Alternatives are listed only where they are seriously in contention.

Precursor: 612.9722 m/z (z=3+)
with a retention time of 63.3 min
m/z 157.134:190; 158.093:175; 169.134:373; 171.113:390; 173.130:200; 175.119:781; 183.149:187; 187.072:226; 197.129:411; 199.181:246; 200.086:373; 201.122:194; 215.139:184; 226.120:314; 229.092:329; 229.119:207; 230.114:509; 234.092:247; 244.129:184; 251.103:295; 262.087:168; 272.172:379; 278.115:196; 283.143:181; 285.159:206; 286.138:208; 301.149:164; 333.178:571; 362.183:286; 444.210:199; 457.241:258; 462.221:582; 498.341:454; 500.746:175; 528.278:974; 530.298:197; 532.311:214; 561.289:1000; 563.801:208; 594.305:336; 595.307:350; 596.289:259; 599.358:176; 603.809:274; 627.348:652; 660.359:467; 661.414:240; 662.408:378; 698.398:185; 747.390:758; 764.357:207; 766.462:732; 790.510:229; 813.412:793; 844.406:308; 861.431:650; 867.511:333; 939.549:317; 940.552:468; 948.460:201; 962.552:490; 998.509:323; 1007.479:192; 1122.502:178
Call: DKGGVAVADYNSVVEGEK
Conf.: 99%
Formula: C78H125N21O30
Monoisotopic mass: 1835.8901 Da
Protein match: Peroxisomal multifunctional enzyme type 2 (101745499, A0A8R2AN00)
Position in protein: 62-79
Taxon: Bombyx mori
Observed mass: 1835.895 Da
Stretches of unproven order: D1-K2, G4-V5, A8-D9, G16-K18
Peak annotations: {"561.289": "y5", "528.278": "b6", "813.412": "b9", "747.390": "y7", "627.348": "b7", "861.431": "y8", "462.221": "y4", "333.178": "y3", "660.359": "y6", "226.120": "b2-H2O", "844.406": "y8-NH3", "457.241": "b5", "286.138": "int. VAD", "444.210": "y4-H2O", "1007.479": "y9-NH3", "244.129": "b2", "283.143": "b3-H2O", "1122.502": "y10-NH3", "301.149": "b3"}

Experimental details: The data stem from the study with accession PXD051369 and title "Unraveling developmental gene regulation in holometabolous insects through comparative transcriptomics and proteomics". This sample is of Bombyx mori origin. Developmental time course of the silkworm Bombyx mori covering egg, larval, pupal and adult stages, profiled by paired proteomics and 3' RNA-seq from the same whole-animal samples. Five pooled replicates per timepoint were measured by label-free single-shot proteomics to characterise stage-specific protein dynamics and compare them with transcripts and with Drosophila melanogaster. Sample details: material: whole animal; time: egg, freshly laid (white); stage: egg. Proteins were subjected to digestion with trypsin. MS instrument: Orbitrap Exploris 480 | fragmentation: HCD.